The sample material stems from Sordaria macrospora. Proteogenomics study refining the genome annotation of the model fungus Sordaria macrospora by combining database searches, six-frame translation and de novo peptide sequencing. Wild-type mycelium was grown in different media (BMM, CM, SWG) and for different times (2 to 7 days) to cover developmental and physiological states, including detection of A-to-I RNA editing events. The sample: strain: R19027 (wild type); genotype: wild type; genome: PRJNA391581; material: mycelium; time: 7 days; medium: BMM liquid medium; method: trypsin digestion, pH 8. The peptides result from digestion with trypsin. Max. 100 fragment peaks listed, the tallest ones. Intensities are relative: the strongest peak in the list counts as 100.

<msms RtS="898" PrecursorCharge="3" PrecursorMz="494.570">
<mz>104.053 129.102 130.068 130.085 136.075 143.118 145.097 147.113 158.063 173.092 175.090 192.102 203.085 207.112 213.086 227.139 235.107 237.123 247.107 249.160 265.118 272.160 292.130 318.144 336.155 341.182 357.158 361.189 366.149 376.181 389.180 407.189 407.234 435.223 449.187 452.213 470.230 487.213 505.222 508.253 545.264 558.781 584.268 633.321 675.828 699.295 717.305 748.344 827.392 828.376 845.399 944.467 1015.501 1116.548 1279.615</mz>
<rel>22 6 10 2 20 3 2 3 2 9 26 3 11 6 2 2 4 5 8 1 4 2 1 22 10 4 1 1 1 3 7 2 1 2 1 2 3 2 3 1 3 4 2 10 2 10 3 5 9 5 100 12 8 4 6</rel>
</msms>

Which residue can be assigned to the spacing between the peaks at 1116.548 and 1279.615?
The two peaks differ by 163.067; this matches tyrosine (Y), residue mass 163.063.

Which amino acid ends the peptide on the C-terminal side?
Lysine (K)

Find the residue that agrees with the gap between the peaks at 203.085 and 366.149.
With a residue mass of 163.063, tyrosine (Y) matches the gap of 163.064.

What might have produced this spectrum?
MAYTAVPDKENDK
Est. probability: 99%

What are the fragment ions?
104.053 imm. M | 129.102 y1-H2O+ | 130.085 y1-NH3+ | 136.075 imm. Y | 145.097 int. TA-CO | 147.113 y1+ | 173.092 int. TA | 175.090 a2+ | 203.085 b2+ | 207.112 int. AY-CO | 213.086 int. PD | 235.107 int. AY | 237.123 int. YT-CO | 247.107 int. YT-H2O | 265.118 int. YT | 272.160 int. TAV | 318.144 int. AYT-H2O | 336.155 int. AYT | 341.182 int. PDK | 366.149 b3+ | 376.181 y3+ | 407.189 int. AYTA | 435.223 int. YTAV | 449.187 b4-H2O+ | 487.213 y4-H2O+ | 505.222 y4+ | 508.253 y9++ | 558.781 y10++ | 584.268 int. PDKEN | 633.321 y5+ | 675.828 y12++ | 699.295 int. PDKEND | 748.344 y6+ | 827.392 y7-H2O+ | 828.376 y7-NH3+ | 845.399 y7+ | 944.467 y8+ | 1015.501 y9+ | 1116.548 y10+ | 1279.615 y11+

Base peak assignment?
Ion y7+ is the peak at m/z 845.399: the last 7 residues (PDKENDK), charge 1+.

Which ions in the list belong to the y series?
y1, y3, y4, y5, y6, y7, y8, y9, y10, y11 and y12.

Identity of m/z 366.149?
Assignment for m/z 366.149: b3+, i.e. the first 3 residues (MAY), charge 1+.